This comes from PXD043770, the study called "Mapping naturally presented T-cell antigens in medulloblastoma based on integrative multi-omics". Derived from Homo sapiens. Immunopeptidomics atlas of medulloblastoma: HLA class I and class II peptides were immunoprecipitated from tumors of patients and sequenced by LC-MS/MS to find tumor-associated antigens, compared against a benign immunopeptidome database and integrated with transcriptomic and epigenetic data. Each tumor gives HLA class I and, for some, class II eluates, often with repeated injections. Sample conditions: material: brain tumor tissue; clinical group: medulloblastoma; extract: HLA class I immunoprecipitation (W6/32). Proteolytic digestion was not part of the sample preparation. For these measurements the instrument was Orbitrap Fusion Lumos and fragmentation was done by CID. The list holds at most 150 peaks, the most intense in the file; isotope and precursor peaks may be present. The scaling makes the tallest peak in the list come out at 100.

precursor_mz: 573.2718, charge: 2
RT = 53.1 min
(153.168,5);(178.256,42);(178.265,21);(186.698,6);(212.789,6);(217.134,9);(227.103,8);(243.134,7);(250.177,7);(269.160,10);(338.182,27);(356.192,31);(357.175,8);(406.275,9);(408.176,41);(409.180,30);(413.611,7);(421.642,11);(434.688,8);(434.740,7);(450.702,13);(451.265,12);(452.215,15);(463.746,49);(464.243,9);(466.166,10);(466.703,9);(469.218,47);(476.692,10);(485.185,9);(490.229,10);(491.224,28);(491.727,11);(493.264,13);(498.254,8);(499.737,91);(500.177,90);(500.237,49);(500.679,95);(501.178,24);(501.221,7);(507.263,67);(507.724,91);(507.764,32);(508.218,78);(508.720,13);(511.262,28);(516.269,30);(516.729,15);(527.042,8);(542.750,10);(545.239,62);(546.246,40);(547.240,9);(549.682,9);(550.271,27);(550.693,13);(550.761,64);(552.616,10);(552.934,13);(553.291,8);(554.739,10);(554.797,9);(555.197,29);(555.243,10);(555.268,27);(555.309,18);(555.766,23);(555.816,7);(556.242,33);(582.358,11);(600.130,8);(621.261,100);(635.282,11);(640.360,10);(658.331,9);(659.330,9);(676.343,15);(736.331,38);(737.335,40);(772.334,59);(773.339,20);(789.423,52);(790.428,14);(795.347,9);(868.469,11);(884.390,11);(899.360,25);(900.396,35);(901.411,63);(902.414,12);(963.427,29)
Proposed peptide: FPENFHQNL - almost certain, 99%
Modified residues: none; Formula: C53H72N14O15; Theoretical neutral mass: 1144.5302 Da; Mass error: -1.0 ppm; Explained intensity: 24%; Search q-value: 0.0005; Taxon: Homo sapiens; Neutral mass: 1144.529 Da; Order taken from the database: E3-N4
Peak labels: y4 at 511.262 | y5 at 658.331 | y7 at 901.411 | y8^2+ at 499.737 | b5 at 635.282 | b6 at 772.334 | b7 at 900.396 | b7^2+ at 450.702 | b8^2+ at 507.724 | y3-NH3 at 357.175 | y7-NH3 at 884.390 | y8-NH3^2+ at 491.224 | a2 at 217.134 | y8-NH3^2+ 13C at 491.727 | y8^2+ 13C at 500.237 | b6 13C at 773.339 | y7 13C at 902.414
Probably co-isolated: RYQDIIHSI/2 at m/z 572.81, with y3 at 356.192 | y5 at 582.358 | b5 at 676.343 | b6 at 789.423